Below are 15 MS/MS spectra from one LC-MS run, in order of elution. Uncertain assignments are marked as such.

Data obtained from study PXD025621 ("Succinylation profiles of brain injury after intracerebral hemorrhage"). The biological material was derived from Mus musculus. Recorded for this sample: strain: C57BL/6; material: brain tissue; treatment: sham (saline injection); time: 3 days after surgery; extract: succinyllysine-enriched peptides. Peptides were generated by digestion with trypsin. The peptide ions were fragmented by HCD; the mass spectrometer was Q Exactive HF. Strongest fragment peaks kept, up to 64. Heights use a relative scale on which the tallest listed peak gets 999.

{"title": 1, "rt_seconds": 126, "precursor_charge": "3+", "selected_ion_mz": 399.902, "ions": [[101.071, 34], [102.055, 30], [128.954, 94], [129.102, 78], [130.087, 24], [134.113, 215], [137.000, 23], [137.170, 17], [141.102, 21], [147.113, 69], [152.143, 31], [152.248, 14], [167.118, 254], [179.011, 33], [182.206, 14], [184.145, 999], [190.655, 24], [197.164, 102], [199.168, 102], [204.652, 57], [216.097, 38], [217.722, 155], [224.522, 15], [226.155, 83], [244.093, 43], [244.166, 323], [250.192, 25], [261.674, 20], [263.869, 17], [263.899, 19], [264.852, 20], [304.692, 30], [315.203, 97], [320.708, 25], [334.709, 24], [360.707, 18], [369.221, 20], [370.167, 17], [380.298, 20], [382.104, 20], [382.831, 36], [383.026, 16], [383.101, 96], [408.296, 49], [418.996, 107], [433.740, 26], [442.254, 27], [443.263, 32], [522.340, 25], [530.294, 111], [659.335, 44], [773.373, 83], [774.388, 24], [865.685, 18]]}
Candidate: unidentified

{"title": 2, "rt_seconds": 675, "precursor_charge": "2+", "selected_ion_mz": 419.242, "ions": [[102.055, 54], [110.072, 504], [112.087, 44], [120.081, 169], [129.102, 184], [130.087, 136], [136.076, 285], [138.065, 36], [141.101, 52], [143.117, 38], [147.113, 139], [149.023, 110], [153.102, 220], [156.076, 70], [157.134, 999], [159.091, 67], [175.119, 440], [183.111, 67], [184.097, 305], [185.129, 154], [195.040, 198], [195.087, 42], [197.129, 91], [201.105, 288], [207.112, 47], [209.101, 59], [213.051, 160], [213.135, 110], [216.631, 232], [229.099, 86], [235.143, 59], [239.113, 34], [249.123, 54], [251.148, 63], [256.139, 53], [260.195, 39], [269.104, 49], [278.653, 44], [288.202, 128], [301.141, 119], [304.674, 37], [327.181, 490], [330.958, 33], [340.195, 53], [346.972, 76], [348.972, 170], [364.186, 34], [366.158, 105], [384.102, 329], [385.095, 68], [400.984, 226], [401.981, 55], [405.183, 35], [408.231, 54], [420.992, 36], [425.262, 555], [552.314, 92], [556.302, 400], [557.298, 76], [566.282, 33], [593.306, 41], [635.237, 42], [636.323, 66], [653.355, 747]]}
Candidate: ALPMHIR, likely
Fragment ions: a2 at 157.134; y5 at 653.355; y3 at 425.262; imm. H at 110.072; y5++ at 327.181; y1 at 175.119; y4 at 556.302; internal PM-CO at 201.105; b2 at 185.129; y2 at 288.202; internal PMH at 366.158; internal PM at 229.099; y5-NH3 at 636.323; y3-NH3 at 408.231; internal MH at 269.104; y4++ at 278.653; imm. R-NH3 at 112.087

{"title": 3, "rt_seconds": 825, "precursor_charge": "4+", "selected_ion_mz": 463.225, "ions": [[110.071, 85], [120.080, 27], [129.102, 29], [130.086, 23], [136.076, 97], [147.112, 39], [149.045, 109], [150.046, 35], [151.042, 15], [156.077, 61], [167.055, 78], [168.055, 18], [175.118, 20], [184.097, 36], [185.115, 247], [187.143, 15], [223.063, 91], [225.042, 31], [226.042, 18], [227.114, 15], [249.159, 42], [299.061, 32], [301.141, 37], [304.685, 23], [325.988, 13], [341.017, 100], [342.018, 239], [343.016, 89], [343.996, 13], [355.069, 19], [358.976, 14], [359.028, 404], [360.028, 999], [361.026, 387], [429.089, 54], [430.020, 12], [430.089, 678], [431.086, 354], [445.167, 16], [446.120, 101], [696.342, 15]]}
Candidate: unknown

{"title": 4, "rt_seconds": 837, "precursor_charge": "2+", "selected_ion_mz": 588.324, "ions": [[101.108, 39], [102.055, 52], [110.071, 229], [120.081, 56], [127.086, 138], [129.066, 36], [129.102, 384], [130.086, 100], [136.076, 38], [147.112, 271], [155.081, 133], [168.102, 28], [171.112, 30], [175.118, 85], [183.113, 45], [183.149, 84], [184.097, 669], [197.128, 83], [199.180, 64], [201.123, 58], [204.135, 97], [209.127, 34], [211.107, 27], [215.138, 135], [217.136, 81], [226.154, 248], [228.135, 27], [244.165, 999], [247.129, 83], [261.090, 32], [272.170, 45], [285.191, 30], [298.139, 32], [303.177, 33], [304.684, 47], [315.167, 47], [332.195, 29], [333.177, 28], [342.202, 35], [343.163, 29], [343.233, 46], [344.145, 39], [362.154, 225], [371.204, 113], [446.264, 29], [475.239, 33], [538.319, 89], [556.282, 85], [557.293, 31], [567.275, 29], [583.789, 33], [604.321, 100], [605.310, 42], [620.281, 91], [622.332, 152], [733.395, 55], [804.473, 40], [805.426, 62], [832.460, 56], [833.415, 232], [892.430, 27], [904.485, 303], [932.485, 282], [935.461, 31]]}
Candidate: RVDFSK(succ)VPK, likely
Fragment ions: y2 at 244.165; y1-H2O at 129.102; a7 at 904.485; b7 at 932.485; y1 at 147.112; y2-H2O at 226.154; b6 at 833.415; b3 at 371.204; y1-NH3 at 130.086; imm. F at 120.081; y3 at 343.233; b5 at 605.310; imm. K at 101.108

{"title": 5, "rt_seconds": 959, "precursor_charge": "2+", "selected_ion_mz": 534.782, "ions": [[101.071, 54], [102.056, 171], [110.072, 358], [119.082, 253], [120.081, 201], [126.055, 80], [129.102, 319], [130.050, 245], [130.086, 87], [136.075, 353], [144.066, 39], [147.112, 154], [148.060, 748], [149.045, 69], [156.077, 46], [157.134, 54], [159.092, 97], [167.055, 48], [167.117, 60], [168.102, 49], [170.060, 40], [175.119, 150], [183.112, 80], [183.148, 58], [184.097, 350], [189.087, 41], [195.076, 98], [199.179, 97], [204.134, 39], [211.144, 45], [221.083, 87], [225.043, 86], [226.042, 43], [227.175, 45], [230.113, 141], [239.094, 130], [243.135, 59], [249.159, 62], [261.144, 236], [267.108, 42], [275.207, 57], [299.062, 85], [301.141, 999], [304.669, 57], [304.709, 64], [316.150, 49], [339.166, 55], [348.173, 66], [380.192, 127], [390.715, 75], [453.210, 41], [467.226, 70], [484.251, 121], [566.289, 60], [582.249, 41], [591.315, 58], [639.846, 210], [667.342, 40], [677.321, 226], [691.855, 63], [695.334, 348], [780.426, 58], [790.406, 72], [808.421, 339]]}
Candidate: IEHSK(succ)LLE, probable
Fragment ions: y1 at 148.060; imm. H at 110.072; b5 at 695.334; b6 at 808.421; y1-H2O at 130.050; y2 at 261.144; b5-H2O at 677.321; imm. E at 102.056; b3 at 380.192; b6-H2O at 790.406; b4 at 467.226; b5++ at 348.173; internal HSK(succ)L at 566.289; b2 at 243.135; a6 at 780.426; b5-H2O++ at 339.166; internal EHSK(succ) at 582.249; internal HSK(succ) at 453.210; a5 at 667.342

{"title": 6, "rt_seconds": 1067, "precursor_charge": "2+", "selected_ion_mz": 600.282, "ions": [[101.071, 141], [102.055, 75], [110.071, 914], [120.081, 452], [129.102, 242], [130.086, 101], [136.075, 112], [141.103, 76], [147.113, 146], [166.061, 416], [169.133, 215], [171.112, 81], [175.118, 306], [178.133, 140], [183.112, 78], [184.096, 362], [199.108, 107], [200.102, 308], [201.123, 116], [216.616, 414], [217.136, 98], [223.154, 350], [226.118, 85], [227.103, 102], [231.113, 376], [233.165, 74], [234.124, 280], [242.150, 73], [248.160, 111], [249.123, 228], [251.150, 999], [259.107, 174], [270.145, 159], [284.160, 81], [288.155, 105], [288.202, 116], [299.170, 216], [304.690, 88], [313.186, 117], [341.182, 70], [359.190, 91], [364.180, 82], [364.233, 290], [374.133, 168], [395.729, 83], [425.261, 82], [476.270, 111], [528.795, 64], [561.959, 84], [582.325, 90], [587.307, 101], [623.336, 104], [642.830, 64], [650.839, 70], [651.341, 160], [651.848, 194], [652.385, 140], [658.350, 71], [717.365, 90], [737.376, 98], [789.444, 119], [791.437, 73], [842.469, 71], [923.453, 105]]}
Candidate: EFDANFK(succ)TK, probable
Fragment ions: imm. F at 120.081; y1-H2O at 129.102; a2 at 249.123; b2-H2O at 259.107; b3-H2O at 374.133; y1 at 147.113; y3 at 476.270; y2 at 248.160; y7 at 923.453; y4 at 623.336; y1-NH3 at 130.086; y5 at 737.376; a1 at 102.055

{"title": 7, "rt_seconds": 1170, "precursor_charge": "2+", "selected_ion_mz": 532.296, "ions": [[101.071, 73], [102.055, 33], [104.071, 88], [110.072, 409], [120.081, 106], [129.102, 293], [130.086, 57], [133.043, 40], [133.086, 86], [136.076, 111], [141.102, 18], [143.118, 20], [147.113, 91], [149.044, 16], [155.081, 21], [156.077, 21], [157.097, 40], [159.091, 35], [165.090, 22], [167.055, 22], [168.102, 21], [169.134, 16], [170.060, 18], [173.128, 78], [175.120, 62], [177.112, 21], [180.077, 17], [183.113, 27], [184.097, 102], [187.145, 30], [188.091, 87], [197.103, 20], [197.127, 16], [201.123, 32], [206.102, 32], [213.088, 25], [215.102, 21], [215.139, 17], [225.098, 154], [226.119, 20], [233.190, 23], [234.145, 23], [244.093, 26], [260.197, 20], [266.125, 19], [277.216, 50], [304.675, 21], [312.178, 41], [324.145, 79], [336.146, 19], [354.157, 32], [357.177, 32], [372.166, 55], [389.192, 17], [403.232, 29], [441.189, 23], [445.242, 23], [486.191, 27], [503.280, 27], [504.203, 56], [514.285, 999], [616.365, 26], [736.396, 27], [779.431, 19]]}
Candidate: GVQYLNEIK, likely
Fragment ions: a2 at 129.102; imm. Y at 136.076; y1 at 147.113; imm. Q at 101.071; y1-NH3 at 130.086; b2 at 157.097; imm. E at 102.055; y4 at 503.280; y5 at 616.365; y7-H2O++ at 445.242; y2 at 260.197; y6 at 779.431

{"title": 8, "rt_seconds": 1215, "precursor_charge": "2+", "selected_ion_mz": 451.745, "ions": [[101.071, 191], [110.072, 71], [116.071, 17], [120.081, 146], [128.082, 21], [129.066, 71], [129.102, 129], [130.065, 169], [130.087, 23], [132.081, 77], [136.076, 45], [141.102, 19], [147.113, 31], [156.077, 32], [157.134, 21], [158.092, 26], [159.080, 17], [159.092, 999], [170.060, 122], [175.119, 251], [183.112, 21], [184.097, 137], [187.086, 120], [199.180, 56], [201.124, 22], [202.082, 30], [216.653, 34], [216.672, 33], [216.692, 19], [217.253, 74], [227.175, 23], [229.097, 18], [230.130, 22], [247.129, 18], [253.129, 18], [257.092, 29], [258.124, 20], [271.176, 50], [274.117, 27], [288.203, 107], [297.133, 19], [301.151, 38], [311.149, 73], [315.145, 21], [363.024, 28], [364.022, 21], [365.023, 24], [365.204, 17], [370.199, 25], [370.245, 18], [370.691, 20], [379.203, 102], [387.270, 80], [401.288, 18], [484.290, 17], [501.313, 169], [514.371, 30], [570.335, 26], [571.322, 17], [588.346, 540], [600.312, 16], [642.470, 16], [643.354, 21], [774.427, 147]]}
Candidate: GAWSNVLR, probable
Fragment ions: imm. W at 159.092; y5 at 588.346; y1 at 175.119; a2 at 101.071; y4 at 501.313; y6 at 774.427; y2 at 288.203; y6-NH3++ at 379.203; y3 at 387.270; b2 at 129.066; y2-NH3 at 271.176; internal SNV at 301.151; internal SN at 202.082; internal WS at 274.117; y1-NH3 at 158.092; y5-H2O at 570.335; internal AW-CO at 230.130; b3 at 315.145; internal AW at 258.124; b3-H2O at 297.133; y3-NH3 at 370.245; y4-NH3 at 484.290; y5-NH3 at 571.322

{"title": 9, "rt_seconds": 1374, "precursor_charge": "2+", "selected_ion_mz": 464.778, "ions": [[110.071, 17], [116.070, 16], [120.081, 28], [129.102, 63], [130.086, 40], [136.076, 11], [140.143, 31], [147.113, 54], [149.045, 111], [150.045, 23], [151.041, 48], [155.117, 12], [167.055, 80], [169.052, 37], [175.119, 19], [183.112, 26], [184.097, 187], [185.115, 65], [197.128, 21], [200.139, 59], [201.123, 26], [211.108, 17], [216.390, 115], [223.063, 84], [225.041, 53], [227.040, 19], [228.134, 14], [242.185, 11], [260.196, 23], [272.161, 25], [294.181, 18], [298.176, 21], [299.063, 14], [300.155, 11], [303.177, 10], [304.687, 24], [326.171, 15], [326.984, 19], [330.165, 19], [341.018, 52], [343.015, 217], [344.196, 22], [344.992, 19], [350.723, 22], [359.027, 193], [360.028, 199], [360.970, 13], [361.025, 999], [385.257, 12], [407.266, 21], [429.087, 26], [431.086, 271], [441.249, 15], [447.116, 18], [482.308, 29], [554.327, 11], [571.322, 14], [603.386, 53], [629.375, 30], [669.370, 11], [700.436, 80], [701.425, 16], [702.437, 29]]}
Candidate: K(succ)PPVFLK, probable
Fragment ions: y6 at 700.436; y1-H2O at 129.102; y1 at 147.113; y5 at 603.386; y1-NH3 at 130.086; imm. F at 120.081; a1 at 201.123; y2 at 260.196; y6++ at 350.723; a2 at 298.176; y3 at 407.266; b2 at 326.171; y2-H2O at 242.185

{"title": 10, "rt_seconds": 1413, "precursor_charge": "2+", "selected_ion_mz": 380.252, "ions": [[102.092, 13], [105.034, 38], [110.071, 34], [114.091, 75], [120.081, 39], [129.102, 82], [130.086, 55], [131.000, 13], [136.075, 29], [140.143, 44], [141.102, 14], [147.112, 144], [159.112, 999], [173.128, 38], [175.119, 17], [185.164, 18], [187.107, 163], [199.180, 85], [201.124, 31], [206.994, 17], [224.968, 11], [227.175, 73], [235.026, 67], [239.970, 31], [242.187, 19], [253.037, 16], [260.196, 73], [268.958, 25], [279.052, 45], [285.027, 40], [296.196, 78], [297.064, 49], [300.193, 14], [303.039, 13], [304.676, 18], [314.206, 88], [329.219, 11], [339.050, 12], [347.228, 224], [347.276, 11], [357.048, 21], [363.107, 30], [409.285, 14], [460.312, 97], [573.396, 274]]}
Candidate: SVLISLK, probable
Fragment ions: a2 at 159.112; y5 at 573.396; y3 at 347.228; b2 at 187.107; y1 at 147.112; y4 at 460.312; internal LIS at 314.206; internal LI-CO at 199.180; y1-H2O at 129.102; internal LIS-H2O at 296.196; internal LI at 227.175; y2 at 260.196; y1-NH3 at 130.086; internal IS-CO at 173.128; internal IS at 201.124; y2-H2O at 242.187; b3 at 300.193; y3-H2O at 329.219

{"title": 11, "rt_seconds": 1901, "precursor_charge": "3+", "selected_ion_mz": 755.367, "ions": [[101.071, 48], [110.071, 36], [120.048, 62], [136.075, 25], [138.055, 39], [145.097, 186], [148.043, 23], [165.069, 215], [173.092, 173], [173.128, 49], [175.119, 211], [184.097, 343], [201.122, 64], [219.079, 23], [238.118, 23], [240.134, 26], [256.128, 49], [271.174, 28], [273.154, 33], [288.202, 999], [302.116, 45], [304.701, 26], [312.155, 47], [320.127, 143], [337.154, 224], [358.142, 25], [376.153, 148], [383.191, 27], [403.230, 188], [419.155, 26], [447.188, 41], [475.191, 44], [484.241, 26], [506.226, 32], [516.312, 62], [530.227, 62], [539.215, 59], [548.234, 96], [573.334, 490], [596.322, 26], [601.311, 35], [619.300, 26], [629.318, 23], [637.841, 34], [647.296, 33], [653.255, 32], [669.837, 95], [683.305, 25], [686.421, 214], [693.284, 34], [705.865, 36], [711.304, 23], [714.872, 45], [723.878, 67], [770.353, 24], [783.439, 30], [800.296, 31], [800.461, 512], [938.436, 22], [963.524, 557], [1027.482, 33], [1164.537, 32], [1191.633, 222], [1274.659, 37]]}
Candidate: unidentified

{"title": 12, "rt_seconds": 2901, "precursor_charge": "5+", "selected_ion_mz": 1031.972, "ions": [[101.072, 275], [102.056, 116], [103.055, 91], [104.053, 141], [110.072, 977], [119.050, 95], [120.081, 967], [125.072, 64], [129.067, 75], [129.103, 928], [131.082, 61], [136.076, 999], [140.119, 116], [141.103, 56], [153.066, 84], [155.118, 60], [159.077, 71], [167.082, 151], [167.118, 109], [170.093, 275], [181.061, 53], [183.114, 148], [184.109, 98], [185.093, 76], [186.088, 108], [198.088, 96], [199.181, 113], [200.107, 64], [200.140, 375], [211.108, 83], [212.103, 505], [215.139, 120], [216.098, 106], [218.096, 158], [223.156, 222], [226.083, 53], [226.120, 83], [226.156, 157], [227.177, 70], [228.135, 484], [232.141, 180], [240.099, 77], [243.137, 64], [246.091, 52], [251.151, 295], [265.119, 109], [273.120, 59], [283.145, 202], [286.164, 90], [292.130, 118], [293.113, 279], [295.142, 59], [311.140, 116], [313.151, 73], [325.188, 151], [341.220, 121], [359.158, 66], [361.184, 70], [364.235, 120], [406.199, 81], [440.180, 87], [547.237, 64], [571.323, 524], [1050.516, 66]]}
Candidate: not identified

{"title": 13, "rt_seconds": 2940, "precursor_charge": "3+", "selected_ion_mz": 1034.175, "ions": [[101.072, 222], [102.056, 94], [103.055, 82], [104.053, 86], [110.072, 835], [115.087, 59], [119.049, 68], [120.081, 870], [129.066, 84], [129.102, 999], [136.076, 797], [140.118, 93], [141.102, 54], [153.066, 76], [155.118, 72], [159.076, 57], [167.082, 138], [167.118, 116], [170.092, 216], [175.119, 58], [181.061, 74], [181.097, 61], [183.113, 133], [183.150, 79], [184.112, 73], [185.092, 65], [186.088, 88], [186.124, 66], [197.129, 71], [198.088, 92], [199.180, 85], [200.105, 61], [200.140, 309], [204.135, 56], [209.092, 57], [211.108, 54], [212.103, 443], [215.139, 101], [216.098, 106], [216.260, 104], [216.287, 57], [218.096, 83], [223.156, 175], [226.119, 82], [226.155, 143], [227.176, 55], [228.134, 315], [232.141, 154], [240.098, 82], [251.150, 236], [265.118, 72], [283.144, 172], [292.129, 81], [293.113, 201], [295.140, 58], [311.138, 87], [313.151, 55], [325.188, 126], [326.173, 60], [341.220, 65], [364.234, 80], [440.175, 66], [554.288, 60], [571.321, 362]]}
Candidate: unassigned

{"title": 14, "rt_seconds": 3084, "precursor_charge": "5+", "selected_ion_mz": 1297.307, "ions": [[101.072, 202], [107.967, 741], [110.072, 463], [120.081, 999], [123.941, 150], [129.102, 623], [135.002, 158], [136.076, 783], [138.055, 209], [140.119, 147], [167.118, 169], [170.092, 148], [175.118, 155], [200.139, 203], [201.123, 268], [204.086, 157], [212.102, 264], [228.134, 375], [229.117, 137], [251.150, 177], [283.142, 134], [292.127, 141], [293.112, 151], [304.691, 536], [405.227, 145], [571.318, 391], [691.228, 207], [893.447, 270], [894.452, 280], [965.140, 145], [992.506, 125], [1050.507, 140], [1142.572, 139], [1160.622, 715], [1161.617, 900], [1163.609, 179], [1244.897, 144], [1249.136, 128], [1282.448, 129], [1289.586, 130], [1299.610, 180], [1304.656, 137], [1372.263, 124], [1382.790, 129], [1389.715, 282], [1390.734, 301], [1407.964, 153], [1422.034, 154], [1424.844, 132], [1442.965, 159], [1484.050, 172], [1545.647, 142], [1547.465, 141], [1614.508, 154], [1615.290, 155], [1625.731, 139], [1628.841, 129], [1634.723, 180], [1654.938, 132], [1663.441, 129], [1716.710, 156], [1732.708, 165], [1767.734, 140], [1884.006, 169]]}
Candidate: no reliable match

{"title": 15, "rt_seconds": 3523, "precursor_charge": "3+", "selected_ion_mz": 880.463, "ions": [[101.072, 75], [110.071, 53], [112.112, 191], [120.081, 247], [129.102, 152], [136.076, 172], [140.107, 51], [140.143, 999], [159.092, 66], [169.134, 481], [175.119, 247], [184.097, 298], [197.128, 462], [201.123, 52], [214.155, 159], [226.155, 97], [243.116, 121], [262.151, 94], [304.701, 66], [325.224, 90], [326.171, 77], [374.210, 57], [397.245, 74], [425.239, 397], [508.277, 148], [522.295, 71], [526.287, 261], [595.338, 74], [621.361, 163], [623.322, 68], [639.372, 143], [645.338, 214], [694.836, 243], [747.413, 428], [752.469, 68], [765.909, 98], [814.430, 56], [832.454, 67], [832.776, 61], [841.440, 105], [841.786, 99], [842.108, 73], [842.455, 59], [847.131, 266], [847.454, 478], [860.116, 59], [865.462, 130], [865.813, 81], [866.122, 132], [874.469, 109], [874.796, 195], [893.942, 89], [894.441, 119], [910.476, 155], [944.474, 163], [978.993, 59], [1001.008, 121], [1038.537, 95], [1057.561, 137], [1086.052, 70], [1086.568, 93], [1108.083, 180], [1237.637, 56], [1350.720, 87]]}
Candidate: no confident match